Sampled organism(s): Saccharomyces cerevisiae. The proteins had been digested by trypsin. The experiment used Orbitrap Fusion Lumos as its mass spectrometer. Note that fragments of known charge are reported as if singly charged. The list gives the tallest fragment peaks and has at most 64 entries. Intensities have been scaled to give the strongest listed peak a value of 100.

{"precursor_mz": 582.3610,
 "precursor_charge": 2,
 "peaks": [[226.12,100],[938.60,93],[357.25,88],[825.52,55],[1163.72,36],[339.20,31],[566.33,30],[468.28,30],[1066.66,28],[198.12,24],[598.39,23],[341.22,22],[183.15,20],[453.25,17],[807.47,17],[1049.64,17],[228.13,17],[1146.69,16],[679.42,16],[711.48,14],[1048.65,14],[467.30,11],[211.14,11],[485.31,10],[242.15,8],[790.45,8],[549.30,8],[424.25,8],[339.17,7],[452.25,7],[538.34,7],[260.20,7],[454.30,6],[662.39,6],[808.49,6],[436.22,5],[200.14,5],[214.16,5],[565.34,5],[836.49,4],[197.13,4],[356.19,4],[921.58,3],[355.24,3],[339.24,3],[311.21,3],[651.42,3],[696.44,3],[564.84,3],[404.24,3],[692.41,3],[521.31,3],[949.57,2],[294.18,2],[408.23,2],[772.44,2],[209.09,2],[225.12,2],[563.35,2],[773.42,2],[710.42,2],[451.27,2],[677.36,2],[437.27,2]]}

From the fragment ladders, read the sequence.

The 2+ precursor at m/z 582.3610 corresponds to a neutral mass of 1162.707 Da.

Series: y; read from: C-terminus; start: water plus a proton (19.018):
y2 260.20: +241.18 = a gap that fits K + L/I (order open)
y3 357.25: +97.05 = P
y4 485.31: +128.06 = Q
y5 598.39: +113.08 = L/I
y6 711.48: +113.09 = L/I
y7 825.52: +114.04 = N
y8 938.60: +113.08 = L/I
y9 1066.66: +128.06 = Q
Difference between MH+ and the last y ion: 97.05 = P

b series | from N-terminus | start H+ (1.007):
b2 226.12: +225.11 = a gap that fits P + Q (order open)
b3 339.20: +113.08 = L/I
b4 453.25: +114.05 = N
b5 566.33: +113.08 = L/I
b6 679.42: +113.09 = L/I
b7 807.47: +128.05 = Q
The whole peptide (MH+ - H2O) lies 338.23 above the last b ion, matching a gap that this step does not resolve

Together the steps give PQLNLLQP(241.18 Da), with each open stretch written as its mass. I and L are not distinguished.

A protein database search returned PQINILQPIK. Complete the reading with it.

241.18: IK, 241.179 by calculation
Calculated mass 1162.707 Da; observed 1162.707 Da.

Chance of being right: 0.99
Fragment ions:
- internal-PI-CO, 183.15
- a2, 198.12
- internal-IN-CO, 200.14
- b2-NH3, 209.09
- internal-PI, 211.14
- internal-QI-CO, 214.16
- b2, 226.12
- internal-IN, 228.13
- internal-QI, 242.15
- y2, 260.20
- a3, 311.21
- b3, 339.20
- y3-H2O, 339.24
- internal-INI, 341.22
- internal-ILQ, 355.24
- internal-QIN, 356.19
- y3, 357.25
- b4-NH3, 436.22
- b4, 453.25
- internal-INIL, 454.30
- y4-H2O, 467.30
- y4-NH3, 468.28
- y4, 485.31
- a5, 538.34
- b5-NH3, 549.30
- b5, 566.33
- y5, 598.39
- a6, 651.42
- b6-NH3, 662.39
- b6, 679.42
- y6, 711.48
- b7-NH3, 790.45
- b7, 807.47
- y7-NH3, 808.49
- y7, 825.52
- y8-NH3, 921.58
- y8, 938.60
- y9-NH3, 1049.64
- y9, 1066.66
- precursor, 1163.72